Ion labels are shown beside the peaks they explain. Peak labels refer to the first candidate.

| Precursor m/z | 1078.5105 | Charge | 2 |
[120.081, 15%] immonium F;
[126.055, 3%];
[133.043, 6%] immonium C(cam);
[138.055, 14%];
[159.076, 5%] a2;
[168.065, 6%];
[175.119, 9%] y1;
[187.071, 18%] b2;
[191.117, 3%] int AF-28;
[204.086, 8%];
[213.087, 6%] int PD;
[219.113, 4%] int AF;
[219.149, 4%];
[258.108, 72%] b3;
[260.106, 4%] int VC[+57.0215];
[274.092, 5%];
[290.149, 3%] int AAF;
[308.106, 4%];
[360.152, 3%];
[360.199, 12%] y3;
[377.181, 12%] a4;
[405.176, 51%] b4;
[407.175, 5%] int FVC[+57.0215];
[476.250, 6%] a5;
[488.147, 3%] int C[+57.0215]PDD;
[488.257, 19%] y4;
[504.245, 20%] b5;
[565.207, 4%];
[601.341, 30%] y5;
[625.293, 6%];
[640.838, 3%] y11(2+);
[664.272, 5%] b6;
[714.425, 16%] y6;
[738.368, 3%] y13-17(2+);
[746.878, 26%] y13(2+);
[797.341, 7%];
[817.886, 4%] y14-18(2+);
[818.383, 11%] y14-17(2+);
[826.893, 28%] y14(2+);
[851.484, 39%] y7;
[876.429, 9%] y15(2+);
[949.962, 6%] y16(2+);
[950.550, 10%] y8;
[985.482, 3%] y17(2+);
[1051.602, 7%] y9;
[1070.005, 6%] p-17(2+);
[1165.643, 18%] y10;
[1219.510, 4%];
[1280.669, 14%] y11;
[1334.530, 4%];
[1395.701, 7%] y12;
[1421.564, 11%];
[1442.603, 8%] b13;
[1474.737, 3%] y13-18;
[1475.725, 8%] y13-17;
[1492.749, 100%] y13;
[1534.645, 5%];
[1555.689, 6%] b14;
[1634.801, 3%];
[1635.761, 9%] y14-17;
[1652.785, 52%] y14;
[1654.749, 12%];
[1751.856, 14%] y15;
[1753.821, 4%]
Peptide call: DAAFVC[+57.0215]PDDNTVHIIQGQR (prob. 99%)
Chemical formula: C91H142N28O31S; Calculated mass: 2155.0117 Da; Bonds covered: 16 of 18; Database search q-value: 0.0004; Observed mass: 2155.006 Da; Termini: one end was not made by the enzyme; Residues whose order the peaks leave open: D1-A2, G17-Q18

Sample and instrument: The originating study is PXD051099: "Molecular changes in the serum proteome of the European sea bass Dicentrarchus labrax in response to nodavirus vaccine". In terms of species, the sample is from Dicentrarchus labrax. The sample: material: blood serum. The proteins had been digested by trypsin. Analysis was carried out on Orbitrap Exploris 480.